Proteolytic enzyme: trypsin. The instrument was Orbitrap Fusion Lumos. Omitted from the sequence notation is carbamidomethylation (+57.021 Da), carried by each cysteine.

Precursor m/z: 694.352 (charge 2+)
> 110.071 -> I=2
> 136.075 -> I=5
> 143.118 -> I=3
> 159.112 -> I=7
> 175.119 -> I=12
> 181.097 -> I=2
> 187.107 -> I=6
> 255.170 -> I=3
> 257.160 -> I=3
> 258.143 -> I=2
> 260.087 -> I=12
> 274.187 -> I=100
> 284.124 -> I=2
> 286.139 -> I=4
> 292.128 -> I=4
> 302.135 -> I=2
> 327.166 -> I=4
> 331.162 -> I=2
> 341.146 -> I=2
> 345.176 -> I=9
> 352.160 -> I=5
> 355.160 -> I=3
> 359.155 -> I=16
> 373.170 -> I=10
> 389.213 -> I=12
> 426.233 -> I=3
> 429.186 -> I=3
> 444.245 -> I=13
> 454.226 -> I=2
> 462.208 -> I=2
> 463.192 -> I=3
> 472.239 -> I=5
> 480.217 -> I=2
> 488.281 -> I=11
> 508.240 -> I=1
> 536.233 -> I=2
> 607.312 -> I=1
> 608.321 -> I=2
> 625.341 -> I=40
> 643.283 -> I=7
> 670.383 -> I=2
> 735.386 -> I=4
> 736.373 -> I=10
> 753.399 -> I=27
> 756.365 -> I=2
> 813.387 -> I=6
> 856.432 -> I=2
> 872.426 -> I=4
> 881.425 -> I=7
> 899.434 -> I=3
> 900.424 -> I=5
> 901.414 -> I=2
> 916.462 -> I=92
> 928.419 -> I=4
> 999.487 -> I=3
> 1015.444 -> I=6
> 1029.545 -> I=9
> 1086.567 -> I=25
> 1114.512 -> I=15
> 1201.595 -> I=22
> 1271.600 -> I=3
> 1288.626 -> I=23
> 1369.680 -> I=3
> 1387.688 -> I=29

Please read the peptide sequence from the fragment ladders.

Precursor m/z = 694.352, charge = 2+, neutral mass = 1386.689 Da.

The y series is read from the C-terminus and starts from water plus a proton (19.018):
y1 175.119: +156.101 = R
y2 274.187: +99.068 = V
y3 389.213: +115.026 = D
y4 488.281: +99.068 = V
y5 625.341: +137.060 = H
y6 753.399: +128.058 = Q
y7 916.462: +163.063 = Y
y8 1029.545: +113.083 = L/I
y9 1086.567: +57.022 = G
y10 1201.595: +115.028 = D
y11 1288.626: +87.031 = S
From the last y ion up to MH+: 99.07 = V

b series, N-terminal residue first, counted from a proton (1.007):
b2 187.107: +186.100 = a gap that fits S + V (order open)
b3 302.135: +115.028 = D
b4 359.155: +57.020 = G
b5 472.239: +113.084 = L/I
b(n) 900.424: +428.185 = unidentified residues
b(n) 999.487: +99.063 = V
b(n) 1114.512: +115.025 = D
Last b ion to whole peptide (MH+, less water): 255.17 = a gap that fits R + V (order open)

The spectrum matches VSDGIYQHVDVR, whose calculated mass is 1386.689 Da. The steps do not tell L from I, so the letters chosen there are not shown by the ladders.

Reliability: very strong, 99%
Ion assignments: 175.12 -> y1+ | 274.19 -> y2+ | 389.21 -> y3+ | 488.28 -> y4+ | 625.34 -> y5+ | 753.40 -> y6+ | 916.46 -> y7+ | 1029.55 -> y8+ | 1086.57 -> y9+ | 1201.60 -> y10+ | 1288.63 -> y11+ | 187.11 -> b2+ | 302.14 -> b3+ | 359.16 -> b4+ | 472.24 -> b5+ | 900.42 -> b8+ | 999.49 -> b9+ | 1114.51 -> b10+ | 257.16 -> y2-NH3+ | 735.39 -> y6-H2O+ | 736.37 -> y6-NH3+ | 899.43 -> y7-NH3+ | 1271.60 -> y11-NH3+ | 284.12 -> b3-H2O+ | 341.15 -> b4-H2O+ | 454.23 -> b5-H2O+ | 159.11 -> a2+ | 331.16 -> a4+ | 444.25 -> a5+ | 872.43 -> a8+ | 1387.69 -> prec+ | 260.09 -> int(SDG) | 286.14 -> int(DGI) | 292.13 -> int(YQ) | 352.16 -> int(HVD) | 373.17 -> int(SDGI) | 429.19 -> int(YQH) | 480.22 -> int(QHVD) | 110.07 -> H immonium | 136.08 -> Y immonium